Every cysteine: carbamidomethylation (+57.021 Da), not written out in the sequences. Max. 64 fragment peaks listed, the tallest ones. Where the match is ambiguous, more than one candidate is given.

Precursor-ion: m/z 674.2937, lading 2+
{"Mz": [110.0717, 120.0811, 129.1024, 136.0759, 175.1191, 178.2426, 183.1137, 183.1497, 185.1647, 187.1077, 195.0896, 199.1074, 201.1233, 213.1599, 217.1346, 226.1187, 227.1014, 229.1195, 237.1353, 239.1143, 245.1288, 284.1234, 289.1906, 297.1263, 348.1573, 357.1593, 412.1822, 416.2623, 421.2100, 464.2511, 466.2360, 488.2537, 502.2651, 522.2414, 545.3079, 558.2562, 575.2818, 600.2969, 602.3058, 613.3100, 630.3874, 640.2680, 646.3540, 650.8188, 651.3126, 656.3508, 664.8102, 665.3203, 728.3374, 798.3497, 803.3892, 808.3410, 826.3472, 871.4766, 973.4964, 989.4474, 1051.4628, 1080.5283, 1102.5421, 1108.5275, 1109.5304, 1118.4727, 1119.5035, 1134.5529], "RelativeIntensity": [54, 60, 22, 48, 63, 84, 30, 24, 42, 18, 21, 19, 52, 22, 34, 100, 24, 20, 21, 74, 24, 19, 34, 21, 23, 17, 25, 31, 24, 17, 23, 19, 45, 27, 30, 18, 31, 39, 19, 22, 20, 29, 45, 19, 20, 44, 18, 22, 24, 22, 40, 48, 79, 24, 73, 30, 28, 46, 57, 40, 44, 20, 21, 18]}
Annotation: 110.0717 [imm H], 120.0811 [imm F], 237.1353 [b2], 297.1263 [y2], 522.2414 [y4], 640.2680 [b6], 798.3497 [a7], 808.3410 [b7-18], 826.3472 [b7], 1051.4628 [b9]
Plausible peptides:
1) VHNSDSWPQMF - low, 60%

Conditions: The biological source of the sample is Moorella thermoacetica ATCC 39073. Sample details: strain: ATCC 39073. Cleavage enzyme: trypsin. Instrument: Orbitrap Fusion Lumos; fragmentation: HCD.